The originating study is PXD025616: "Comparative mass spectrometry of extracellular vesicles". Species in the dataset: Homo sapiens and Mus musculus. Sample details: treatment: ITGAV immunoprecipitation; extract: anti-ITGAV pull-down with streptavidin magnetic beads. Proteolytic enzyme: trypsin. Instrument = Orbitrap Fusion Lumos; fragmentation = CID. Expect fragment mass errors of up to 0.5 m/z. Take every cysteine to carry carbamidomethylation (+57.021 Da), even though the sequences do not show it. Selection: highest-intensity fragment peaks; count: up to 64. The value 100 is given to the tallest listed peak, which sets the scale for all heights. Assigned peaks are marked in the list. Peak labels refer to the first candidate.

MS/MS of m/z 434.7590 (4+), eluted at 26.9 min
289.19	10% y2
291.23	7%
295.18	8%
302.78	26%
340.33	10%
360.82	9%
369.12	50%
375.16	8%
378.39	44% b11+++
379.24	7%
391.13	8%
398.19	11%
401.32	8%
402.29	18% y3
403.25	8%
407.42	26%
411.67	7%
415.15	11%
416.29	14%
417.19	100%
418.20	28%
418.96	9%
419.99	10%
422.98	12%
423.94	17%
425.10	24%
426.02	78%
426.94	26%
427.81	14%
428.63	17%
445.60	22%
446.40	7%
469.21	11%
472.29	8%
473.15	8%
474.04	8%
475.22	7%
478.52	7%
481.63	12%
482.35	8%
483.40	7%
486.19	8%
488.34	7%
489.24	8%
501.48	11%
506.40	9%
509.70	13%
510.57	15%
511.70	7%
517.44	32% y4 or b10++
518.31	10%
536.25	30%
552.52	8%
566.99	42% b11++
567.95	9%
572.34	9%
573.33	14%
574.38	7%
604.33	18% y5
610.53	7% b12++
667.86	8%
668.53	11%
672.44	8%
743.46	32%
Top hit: GKTLHIKALAVSDLNR [highly likely]
Calculated mass: 1735.0105 Da
Error: -2.0 ppm
Intensity explained: 16%
Bond coverage: 4 of 15
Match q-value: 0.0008
Order taken from the database: G1-V11, N15-R16